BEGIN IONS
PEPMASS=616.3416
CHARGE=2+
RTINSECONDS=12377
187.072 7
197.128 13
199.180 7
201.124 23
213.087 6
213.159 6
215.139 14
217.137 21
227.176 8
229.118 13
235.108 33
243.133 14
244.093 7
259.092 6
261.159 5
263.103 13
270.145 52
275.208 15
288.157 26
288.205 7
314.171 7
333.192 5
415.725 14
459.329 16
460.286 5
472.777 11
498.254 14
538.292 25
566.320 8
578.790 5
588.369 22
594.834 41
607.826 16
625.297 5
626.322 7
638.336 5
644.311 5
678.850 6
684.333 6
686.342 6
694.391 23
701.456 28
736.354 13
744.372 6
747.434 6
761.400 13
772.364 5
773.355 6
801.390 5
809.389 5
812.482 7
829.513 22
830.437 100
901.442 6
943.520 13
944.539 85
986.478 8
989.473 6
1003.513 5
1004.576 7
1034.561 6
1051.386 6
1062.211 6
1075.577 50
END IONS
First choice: (carb)-LMDQLEALKK [0.99]
Elemental formula: C53H94N14O17S
Theoretical neutral mass: 1230.6642 Da
From protein: Vacuolar protein sorting-associated protein VTA1 homolog (VTA1, Q9NP79)
Protein's organism: Homo sapiens
Neutral mass: 1230.669 Da
Residues the ladder does not order: A7-L8
Peaks accounted for: y2 (275.21); internal-LEA (314.17); y4 (459.33); y8(2+) (472.78); y9(2+) (538.29); y5 (588.37); precursor-NH3(2+) (607.83); b5 (644.31); y6 (701.46); b6 (773.36); y7-NH3 (812.48); y7 (829.51); y8 (944.54); y9 (1075.58)

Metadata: The sample was taken from Homo sapiens. The proteins underwent trypsin digestion. Tandem mass spectra were obtained by HCD.